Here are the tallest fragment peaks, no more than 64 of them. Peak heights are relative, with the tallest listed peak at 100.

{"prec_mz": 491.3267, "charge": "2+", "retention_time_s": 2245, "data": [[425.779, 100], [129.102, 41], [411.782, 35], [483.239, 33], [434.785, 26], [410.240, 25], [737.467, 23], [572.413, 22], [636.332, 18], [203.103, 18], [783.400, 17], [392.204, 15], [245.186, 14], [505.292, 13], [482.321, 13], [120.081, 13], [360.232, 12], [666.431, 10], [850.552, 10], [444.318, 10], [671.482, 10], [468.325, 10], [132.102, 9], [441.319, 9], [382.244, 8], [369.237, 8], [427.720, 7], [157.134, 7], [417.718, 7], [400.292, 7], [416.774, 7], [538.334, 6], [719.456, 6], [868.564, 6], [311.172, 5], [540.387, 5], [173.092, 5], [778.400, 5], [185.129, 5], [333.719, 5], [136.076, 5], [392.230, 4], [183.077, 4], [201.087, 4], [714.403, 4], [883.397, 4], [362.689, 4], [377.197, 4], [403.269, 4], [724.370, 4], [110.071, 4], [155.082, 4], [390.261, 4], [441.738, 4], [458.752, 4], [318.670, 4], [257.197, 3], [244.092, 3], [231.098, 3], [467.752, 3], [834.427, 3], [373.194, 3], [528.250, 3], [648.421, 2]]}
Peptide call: [Gln->pyro-Glu]-QAKVKKALL [99%]
Mods: cyclisation to pyroglutamate on the N-terminus
Chemical formula: C46H84N12O11
Matched intensity: 50%
Order not shown by the fragments: Q1-A2
Fragment annotation:
132.102 → y1
245.186 → y2
444.318 → y4
572.413 → y5
671.482 → y6
400.292 → y7 2+
183.077 → b2
311.172 → b3
410.240 → b4
538.334 → b5
666.431 → b6
333.719 → b6 2+
737.467 → b7
369.237 → b7 2+
850.552 → b8
425.779 → b8 2+
392.230 → b4-H2O
648.421 → b6-H2O
719.456 → b7-H2O
360.232 → b7-H2O 2+
416.774 → b8-H2O 2+
155.082 → a2
382.244 → a4
482.321 → prec-H2O 2+
157.134 → AL-CO internal
185.129 → AL internal
257.197 → KK internal
441.319 → KKAL internal
Likely co-fragmented peptide: EAFMKRAM, charge 2, m/z 492.24; its peaks: b2 201.087, y3 377.197, y4 505.292, y5 636.332, y6 783.400, b7 834.427

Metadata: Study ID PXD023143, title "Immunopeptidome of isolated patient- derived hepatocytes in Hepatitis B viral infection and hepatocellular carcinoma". Material from Homo sapiens was analysed. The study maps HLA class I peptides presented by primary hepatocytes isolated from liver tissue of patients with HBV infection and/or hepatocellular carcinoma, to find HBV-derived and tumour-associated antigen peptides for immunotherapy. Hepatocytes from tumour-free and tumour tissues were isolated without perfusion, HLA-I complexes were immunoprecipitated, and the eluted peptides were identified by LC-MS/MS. Sample details: extract: HLA-I bound peptides (immunoprecipitation). The samples were not digested with a protease. Run on Orbitrap Fusion Lumos, fragmented with HCD.